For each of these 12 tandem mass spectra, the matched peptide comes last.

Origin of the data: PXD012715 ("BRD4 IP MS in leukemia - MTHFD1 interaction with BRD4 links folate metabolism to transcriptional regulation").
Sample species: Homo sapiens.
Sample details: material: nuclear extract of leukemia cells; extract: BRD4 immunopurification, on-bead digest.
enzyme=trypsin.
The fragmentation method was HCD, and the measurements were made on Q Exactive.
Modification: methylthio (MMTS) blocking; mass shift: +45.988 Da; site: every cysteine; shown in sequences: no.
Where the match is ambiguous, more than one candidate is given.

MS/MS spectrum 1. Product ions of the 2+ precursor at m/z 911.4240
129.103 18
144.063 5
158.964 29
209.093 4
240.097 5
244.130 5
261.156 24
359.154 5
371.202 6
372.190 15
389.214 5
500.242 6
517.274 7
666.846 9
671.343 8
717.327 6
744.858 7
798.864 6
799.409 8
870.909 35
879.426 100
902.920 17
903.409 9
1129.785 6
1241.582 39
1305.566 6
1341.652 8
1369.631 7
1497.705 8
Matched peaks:
mz,ion
879.426,precursor-CH4SO^2
1241.582,b(10)-CH4SO
261.156,y(2)
129.103,y(1)-H2O
902.920,precursor-NH3^2
372.190,y(3)-NH3
671.343,b(5)
799.409,b(6)
1369.631,b(11)-CH4SO
517.274,y(4)
500.242,y(4)-NH3
717.327,b(11)^2
1305.566,b(10)
371.202,y(3)-H2O
359.154,internal TEQ
389.214,y(3)
244.130,y(2)-NH3
Proposed sequence: RKQEEQM[Oxidation]ETEQQNK - 90%
Elemental formula: C71H120N24O30S
Calculated mass: 1820.8323 Da
Error: +0.6 ppm
Matched intensity: 69%
Bond coverage: 5 of 13
Organism: Homo sapiens
Stretches of unproven order: R1-E5, M7-E10, N13-K14

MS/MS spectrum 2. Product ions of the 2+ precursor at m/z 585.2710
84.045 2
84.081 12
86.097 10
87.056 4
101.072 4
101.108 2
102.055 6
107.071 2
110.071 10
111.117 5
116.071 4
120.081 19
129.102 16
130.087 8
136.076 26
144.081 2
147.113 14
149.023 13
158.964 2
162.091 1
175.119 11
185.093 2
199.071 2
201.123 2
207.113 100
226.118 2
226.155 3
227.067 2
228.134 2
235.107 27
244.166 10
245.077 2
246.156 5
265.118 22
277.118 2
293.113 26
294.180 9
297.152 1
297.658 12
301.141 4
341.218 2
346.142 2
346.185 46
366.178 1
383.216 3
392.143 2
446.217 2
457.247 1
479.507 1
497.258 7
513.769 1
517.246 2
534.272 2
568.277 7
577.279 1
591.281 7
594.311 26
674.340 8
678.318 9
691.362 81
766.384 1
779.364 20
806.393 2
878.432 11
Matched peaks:
mz,ion
207.113,a(2)
691.362,y(6)
346.185,y(6)^2
235.107,b(2)
594.311,y(5)
120.081,imm F
297.658,y(5)^2
175.119,y(1)
110.071,imm H
674.340,y(6)-NH3
497.258,y(4)
102.055,imm E
246.156,y(2)
87.056,imm N
383.216,y(3)
227.067,internal ED-H2O
806.393,y(7)
84.045,imm E-H2O
277.118,internal FE
392.143,internal FED
346.142,b(3)-H2O
446.217,internal PPNH
245.077,internal ED
577.279,y(5)-NH3
Proposed sequence: SFEDPPNHAR - 99%
Elemental formula: C50H72N16O17
Calculated mass: 1168.5261 Da
Error: +1.1 ppm
Matched intensity: 58%
Bond coverage: 8 of 9
Organism: Homo sapiens
Stretches of unproven order: S1-F2

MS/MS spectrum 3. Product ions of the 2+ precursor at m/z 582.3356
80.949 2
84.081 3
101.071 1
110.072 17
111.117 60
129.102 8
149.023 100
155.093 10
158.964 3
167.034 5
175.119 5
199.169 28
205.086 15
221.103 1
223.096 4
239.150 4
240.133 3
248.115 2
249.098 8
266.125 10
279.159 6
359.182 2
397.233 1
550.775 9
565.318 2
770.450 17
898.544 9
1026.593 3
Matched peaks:
mz,ion
110.072,imm H
770.450,y(7)
266.125,b(2)
898.544,y(8)
249.098,b(2)-NH3
279.159,y(5)-NH3^2
175.119,y(1)
84.081,imm K-NH3
1026.593,y(9)
248.115,b(2)-H2O
101.071,imm Q
Proposed sequence: HQKPVLTGQR - 90%
Elemental formula: C50H86N18O14
Calculated mass: 1162.6571 Da
Error: -0.4 ppm
Matched intensity: 24%
Bond coverage: 4 of 9
Organism: Homo sapiens
Stretches of unproven order: P4-Q9

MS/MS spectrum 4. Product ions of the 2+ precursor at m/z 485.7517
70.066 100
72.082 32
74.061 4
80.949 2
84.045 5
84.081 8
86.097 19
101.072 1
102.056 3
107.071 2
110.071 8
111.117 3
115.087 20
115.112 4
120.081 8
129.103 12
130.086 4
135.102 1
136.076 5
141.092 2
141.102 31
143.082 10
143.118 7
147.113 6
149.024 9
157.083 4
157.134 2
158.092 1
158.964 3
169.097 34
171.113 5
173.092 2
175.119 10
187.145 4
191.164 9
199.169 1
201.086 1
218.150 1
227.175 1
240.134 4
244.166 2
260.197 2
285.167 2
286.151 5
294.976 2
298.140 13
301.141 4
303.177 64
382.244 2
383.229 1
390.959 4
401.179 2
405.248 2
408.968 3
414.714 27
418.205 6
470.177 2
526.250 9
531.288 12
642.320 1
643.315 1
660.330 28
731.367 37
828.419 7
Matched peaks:
mz,ion
70.066,imm P
303.177,y(2)
731.367,y(6)
169.097,internal AP
141.102,internal AP-CO
660.330,y(5)
414.714,y(7)^2
115.087,a(2)
86.097,imm L/I
298.140,internal PAE
531.288,y(4)
175.119,y(1)
143.082,b(2)
526.250,internal PAEID
828.419,y(7)
418.205,y(3)
84.045,imm E-H2O
286.151,y(2)-NH3
240.134,b(3)
102.056,imm E
401.179,y(3)-NH3
285.167,y(2)-H2O
173.092,internal AE-CO
201.086,internal AE
101.072,imm Q
642.320,y(5)-H2O
158.092,y(1)-NH3
Proposed sequence: AAPAEIDQR - 99%
Elemental formula: C40H67N13O15
Calculated mass: 969.4880 Da
Error: +0.9 ppm
Matched intensity: 73%
Bond coverage: 7 of 8
Organism: Homo sapiens
Stretches of unproven order: none

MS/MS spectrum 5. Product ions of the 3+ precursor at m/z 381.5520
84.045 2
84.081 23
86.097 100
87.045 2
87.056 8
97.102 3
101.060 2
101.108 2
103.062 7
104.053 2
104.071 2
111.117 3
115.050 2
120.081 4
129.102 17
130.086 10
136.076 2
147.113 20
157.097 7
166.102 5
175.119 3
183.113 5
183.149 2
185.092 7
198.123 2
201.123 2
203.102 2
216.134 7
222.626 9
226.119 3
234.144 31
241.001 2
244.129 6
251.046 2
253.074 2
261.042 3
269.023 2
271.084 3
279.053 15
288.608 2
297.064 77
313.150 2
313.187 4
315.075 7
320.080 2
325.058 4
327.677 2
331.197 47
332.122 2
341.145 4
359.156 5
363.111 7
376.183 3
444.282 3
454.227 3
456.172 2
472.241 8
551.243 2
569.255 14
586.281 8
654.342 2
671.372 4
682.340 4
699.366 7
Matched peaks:
mz,ion
86.097,imm L/I
331.197,y(3)
234.144,y(2)
84.081,imm K-NH3
147.113,y(1)
129.102,y(1)-H2O
569.255,b(5)-NH3
130.086,y(1)-NH3
586.281,b(5)
472.241,b(4)
87.056,imm N
699.366,b(6)
185.092,internal PS
216.134,a(2)
157.097,y(3)-H2O^2
244.129,b(2)
359.156,b(3)
166.102,y(3)^2
682.340,b(6)-NH3
341.145,b(3)-H2O
313.187,y(3)-H2O
671.372,a(6)
454.227,b(4)-H2O
226.119,b(2)-H2O
444.282,y(4)
101.108,a(1)
Proposed sequence: KDDINLLPSK - 99%
Elemental formula: C50H87N13O17
Calculated mass: 1141.6343 Da
Error: -0.1 ppm
Matched intensity: 64%
Bond coverage: 8 of 9
Organism: Homo sapiens
Stretches of unproven order: K1-D2

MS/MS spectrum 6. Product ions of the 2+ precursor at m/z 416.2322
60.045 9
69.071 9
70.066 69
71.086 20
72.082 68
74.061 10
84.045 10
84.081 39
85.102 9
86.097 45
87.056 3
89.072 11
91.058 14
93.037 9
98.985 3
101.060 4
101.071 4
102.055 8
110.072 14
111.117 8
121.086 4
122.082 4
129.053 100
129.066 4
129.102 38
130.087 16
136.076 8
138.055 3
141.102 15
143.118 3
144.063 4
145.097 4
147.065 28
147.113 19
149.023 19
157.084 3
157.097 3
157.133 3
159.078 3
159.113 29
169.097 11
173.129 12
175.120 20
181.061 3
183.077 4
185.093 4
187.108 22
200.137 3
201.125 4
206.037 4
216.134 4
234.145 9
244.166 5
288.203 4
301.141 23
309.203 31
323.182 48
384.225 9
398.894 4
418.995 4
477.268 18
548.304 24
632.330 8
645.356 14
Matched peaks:
mz,ion
70.066,imm P
72.082,imm V
323.182,y(7)^2
84.081,imm K-NH3
129.102,y(1)-H2O
159.113,a(2)
548.304,y(6)
187.108,b(2)
147.113,y(1)
477.268,y(5)
130.087,y(1)-NH3
645.356,y(7)
169.097,b(2)-H2O
234.145,y(2)
60.045,imm S
216.134,y(2)-H2O
Proposed sequence: VSPASGVSK - 99%
Elemental formula: C35H62N10O13
Calculated mass: 830.4498 Da
Error: +0.1 ppm
Matched intensity: 45%
Bond coverage: 5 of 8
Organism: Homo sapiens
Stretches of unproven order: V1-S2, S5-V7

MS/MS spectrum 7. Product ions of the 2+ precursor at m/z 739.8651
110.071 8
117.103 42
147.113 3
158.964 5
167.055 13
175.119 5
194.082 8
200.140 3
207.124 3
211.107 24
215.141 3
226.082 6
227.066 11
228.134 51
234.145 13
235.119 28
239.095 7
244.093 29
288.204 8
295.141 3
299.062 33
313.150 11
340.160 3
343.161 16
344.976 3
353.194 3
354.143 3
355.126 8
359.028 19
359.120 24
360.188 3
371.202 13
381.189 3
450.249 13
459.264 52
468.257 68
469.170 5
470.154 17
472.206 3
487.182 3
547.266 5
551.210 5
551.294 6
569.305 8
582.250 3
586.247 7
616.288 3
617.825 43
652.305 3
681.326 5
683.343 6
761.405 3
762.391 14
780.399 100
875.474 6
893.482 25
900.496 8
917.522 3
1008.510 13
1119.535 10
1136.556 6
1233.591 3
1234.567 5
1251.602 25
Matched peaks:
mz,ion
780.399,y(7)
468.257,y(4)
228.134,b(2)
244.093,internal QD
235.119,internal PH
893.482,y(8)
1251.602,y(11)
359.120,internal DQD
211.107,b(2)-NH3
343.161,b(3)
762.391,y(7)-H2O
450.249,y(4)-H2O
1008.510,y(9)
234.145,y(2)
371.202,y(3)
313.150,internal PNT
1119.535,y(10)-NH3
569.305,y(5)
110.071,imm H
586.247,b(5)
683.343,y(6)
875.474,y(8)-H2O
551.294,y(5)-H2O
1234.567,y(11)-NH3
681.326,b(6)-H2O
547.266,internal PNTPH
472.206,internal DQDL
295.141,internal PNT-H2O
207.124,internal PH-CO
1233.591,y(11)-H2O
487.182,internal QDQD
147.113,y(1)
200.140,a(2)
353.194,y(3)-H2O
Proposed sequence: VQDQDLPNTPHSK - 99%
Elemental formula: C62H99N19O23
Calculated mass: 1477.7161 Da
Error: -0.3 ppm
Matched intensity: 63%
Bond coverage: 11 of 12
Organism: Homo sapiens
Stretches of unproven order: V1-Q2

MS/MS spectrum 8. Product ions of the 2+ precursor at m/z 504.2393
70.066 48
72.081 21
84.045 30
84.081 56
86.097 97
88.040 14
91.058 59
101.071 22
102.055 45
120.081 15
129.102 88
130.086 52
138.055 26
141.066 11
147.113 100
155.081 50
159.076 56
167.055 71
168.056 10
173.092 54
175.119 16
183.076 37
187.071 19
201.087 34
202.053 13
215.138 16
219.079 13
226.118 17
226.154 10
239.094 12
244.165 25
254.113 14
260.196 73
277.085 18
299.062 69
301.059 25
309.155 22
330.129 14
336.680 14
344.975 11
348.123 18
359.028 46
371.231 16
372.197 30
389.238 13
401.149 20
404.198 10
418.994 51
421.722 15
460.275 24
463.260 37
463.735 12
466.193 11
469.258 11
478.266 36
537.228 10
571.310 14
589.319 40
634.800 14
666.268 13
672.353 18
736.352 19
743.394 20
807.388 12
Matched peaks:
mz,ion
147.113,y(1)
86.097,imm L/I
129.102,y(1)-H2O
260.196,y(2)
84.081,imm K-NH3
173.092,a(2)
130.086,y(1)-NH3
102.055,a(1)
589.319,y(5)
183.076,b(2)-H2O
201.087,b(2)
372.197,y(7)-CH4SO^2
84.045,imm E-H2O
460.275,y(4)
743.394,y(7)-CH4SO
401.149,b(4)-H2O
736.352,y(6)
348.123,internal AM[Oxidation]E
672.353,y(6)-CH4SO
371.231,y(3)-H2O
330.129,internal EAE
571.310,y(5)-H2O
254.113,b(3)-H2O
389.238,y(3)
807.388,y(7)
404.198,y(7)^2
Proposed sequence: EAAM[Oxidation]EAEIK - 99%
Elemental formula: C41H70N10O17S
Calculated mass: 1006.4641 Da
Error: -0.1 ppm
Matched intensity: 50%
Bond coverage: 7 of 8
Organism: Homo sapiens
Stretches of unproven order: E1-A2

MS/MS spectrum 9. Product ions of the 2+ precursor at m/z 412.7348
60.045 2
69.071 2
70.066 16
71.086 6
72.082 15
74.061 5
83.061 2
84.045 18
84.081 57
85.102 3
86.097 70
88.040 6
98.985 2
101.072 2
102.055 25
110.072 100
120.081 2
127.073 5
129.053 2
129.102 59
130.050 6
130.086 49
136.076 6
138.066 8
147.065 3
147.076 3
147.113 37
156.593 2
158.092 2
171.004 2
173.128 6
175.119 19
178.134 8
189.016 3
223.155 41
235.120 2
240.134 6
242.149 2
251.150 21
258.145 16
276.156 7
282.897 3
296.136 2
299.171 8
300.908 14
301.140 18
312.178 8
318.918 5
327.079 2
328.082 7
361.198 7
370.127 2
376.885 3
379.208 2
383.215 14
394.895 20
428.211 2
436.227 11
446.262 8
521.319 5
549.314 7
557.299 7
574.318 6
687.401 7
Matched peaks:
mz,ion
110.072,imm H
86.097,imm L/I
129.102,y(1)-H2O
84.081,imm K-NH3
130.086,y(1)-NH3
223.155,a(2)
147.113,y(1)
102.055,imm E
251.150,b(2)
84.045,imm E-H2O
258.145,y(2)-H2O
436.227,b(4)
299.171,internal IQG
446.262,y(4)
361.198,b(3)-H2O
687.401,y(6)
276.156,y(2)
549.314,b(5)
574.318,y(5)
521.319,a(5)
379.208,b(3)
101.072,imm Q
428.211,internal QGLE
242.149,internal IQ
Proposed sequence: HIQGLEK - 99%
Elemental formula: C36H61N11O11
Calculated mass: 823.4552 Da
Error: -0.2 ppm
Matched intensity: 70%
Bond coverage: 6 of 6
Organism: Homo sapiens
Stretches of unproven order: none

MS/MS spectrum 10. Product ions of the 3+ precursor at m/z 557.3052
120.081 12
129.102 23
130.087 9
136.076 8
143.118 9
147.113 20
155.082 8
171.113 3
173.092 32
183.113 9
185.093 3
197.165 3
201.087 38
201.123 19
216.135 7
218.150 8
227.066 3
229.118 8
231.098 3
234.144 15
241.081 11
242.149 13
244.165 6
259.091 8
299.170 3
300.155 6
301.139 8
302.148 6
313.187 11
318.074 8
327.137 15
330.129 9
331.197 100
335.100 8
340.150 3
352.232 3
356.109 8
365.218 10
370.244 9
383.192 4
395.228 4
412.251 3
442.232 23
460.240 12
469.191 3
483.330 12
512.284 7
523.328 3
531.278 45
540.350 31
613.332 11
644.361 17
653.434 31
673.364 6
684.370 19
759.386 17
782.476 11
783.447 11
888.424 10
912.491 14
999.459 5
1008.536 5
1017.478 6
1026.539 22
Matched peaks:
mz,ion
331.197,y(3)
531.278,y(5)
201.087,internal AE
173.092,internal AE-CO
653.434,b(6)
540.350,b(5)
129.102,y(1)-H2O
442.232,y(4)-H2O
1026.539,b(9)
147.113,y(1)
201.123,internal DL-CO
759.386,y(7)
644.361,y(6)
234.144,y(2)
242.149,internal LQ
483.330,b(4)
460.240,y(4)
241.081,internal EE-H2O
313.187,y(3)-H2O
782.476,b(7)
888.424,y(8)
370.244,b(3)
143.118,internal LG-CO
130.087,y(1)-NH3
259.091,internal EE
229.118,internal DL
216.135,y(2)-H2O
300.155,internal GIE
1017.478,y(9)
1008.536,b(9)-H2O
999.459,y(9)-H2O
352.232,b(3)-H2O
171.113,internal LG
185.093,internal PS
299.170,internal QLG
523.328,b(5)-NH3
231.098,internal EE-CO
Proposed sequence: KLQLGIEEDLAEPSK - 99%
Elemental formula: C73H124N18O26
Calculated mass: 1668.8934 Da
Error: +0.2 ppm
Matched intensity: 74%
Bond coverage: 12 of 14
Organism: Homo sapiens
Stretches of unproven order: K1-Q3

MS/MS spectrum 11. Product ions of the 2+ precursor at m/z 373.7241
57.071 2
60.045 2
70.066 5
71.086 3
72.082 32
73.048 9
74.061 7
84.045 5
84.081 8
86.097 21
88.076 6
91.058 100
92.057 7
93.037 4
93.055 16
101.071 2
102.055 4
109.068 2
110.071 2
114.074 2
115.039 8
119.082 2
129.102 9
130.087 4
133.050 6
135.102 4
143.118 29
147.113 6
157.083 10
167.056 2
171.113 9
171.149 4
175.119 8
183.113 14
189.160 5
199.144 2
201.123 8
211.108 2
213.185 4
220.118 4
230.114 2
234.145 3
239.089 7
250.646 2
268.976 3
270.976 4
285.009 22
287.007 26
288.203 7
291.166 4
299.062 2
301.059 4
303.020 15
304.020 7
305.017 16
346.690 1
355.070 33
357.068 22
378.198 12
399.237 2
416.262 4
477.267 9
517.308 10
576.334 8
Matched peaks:
mz,ion
72.082,imm V
143.118,a(2)
86.097,imm L/I
378.198,y(4)
129.102,y(1)-H2O
171.113,b(2)
477.267,y(5)
576.334,y(6)
84.081,imm K-NH3
147.113,y(1)
130.087,y(1)-NH3
291.166,y(3)
234.145,y(2)
60.045,imm S
Proposed sequence: GLVVSGSK - 99%
Elemental formula: C32H59N9O11
Calculated mass: 745.4334 Da
Error: +0.3 ppm
Matched intensity: 26%
Bond coverage: 6 of 7
Organism: Homo sapiens
Stretches of unproven order: G1-L2

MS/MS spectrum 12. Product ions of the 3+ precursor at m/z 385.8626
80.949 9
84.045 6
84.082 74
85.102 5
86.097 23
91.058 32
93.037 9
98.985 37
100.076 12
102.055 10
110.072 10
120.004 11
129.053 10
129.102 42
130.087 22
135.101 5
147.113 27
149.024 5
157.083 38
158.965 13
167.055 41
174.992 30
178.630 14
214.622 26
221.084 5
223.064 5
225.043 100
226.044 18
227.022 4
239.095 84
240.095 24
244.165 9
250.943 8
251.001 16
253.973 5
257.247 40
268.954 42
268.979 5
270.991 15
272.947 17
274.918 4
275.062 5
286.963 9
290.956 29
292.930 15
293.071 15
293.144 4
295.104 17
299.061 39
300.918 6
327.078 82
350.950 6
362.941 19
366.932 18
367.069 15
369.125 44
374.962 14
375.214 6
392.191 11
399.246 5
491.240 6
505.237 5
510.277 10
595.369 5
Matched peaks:
mz,ion
84.082,imm K-NH3
129.102,y(1)-H2O
147.113,y(1)
214.622,b(3)^2
130.087,y(1)-NH3
392.191,b(6)^2
102.055,imm E
84.045,imm E-H2O
491.240,y(8)-H2O^2
505.237,b(8)^2
Proposed sequence: RRDPEEPEK - 90%
Elemental formula: C47H78N16O18
Calculated mass: 1154.5680 Da
Error: -1.8 ppm
Matched intensity: 18%
Bond coverage: 3 of 8
Organism: Homo sapiens
Stretches of unproven order: R1-D3, P4-E6, P7-E8